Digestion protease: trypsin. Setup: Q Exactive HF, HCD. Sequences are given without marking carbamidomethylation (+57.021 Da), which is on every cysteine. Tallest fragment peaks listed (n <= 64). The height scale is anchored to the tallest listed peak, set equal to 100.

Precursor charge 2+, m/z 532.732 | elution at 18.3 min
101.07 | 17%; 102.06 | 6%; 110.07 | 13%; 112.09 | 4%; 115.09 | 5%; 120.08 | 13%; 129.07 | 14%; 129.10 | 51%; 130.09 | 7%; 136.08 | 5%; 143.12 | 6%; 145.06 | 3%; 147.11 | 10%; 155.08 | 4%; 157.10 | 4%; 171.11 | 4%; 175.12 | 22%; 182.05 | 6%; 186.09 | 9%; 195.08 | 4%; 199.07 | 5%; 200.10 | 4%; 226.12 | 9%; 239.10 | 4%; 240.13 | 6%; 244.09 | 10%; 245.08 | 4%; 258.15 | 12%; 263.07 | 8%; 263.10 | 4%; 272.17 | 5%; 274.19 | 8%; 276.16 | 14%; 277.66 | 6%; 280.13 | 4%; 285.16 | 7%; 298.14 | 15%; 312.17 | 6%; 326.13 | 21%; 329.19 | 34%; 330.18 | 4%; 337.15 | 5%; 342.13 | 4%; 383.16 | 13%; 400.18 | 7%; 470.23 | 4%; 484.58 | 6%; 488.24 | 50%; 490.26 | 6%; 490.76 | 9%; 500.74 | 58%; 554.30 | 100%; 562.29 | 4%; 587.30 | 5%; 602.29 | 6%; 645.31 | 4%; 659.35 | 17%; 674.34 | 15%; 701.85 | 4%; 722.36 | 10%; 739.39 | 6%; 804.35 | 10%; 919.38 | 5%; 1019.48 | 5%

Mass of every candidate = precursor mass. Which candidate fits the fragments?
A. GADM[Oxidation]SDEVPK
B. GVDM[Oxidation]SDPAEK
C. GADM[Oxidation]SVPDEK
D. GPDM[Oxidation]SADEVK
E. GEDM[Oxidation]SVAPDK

GADM[Oxidation]SVPDEK, labeled C. Number of matched b and y ions: 5 for A, 3 for B, 7 for C, 3 for D and 1 for E.

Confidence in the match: near certain
Ions assigned:
101.07 → a2
102.06 → imm(E)
129.07 → b2
129.10 → y1-H2O
130.09 → y1-NH3
147.11 → y1
244.09 → b3
258.15 → y2-H2O
276.16 → y2
342.13 → internal-PDE
470.23 → y4-H2O
488.24 → y4
587.30 → y5
674.34 → y6
804.35 → y7-NH3
919.38 → y8-NH3